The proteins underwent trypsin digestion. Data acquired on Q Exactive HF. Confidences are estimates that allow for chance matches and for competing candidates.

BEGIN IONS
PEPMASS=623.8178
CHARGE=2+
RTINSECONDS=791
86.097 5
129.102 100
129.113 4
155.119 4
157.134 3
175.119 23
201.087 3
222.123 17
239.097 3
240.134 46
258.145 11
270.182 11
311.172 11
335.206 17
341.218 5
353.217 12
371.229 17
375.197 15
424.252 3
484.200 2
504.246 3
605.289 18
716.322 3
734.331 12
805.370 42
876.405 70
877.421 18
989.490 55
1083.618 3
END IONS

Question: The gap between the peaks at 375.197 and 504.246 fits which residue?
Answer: With a residue mass of 129.043, glutamate (E) matches the gap of 129.049.

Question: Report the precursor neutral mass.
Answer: 1245.621 Da, where the mass equals 2 times (m/z − 1.00728).

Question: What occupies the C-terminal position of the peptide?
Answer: Arginine [R].

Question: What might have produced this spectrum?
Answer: EKLAAETEAER
Confidence: firm, 99%

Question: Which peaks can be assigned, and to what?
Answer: 86.097 (immonium L/I), 129.113 (immonium R), 175.119 (y1), 201.087 (int. AE), 240.134 (b2-H2O), 258.145 (b2), 353.217 (b3-H2O), 371.229 (b3), 375.197 (y3), 424.252 (b4-H2O), 504.246 (y4), 605.289 (y5), 716.322 (y6-H2O), 734.331 (y6), 805.370 (y7), 876.405 (y8), 989.490 (y9)

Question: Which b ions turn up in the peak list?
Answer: b2 and b3.

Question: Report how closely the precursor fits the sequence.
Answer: The calculated m/z equals 623.8173; accordingly, the error equals +0.8 ppm.

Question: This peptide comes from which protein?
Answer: ATP synthase subunit b (atpF, N0B6N8, Hyphomicrobium denitrificans), residues 111 to 121.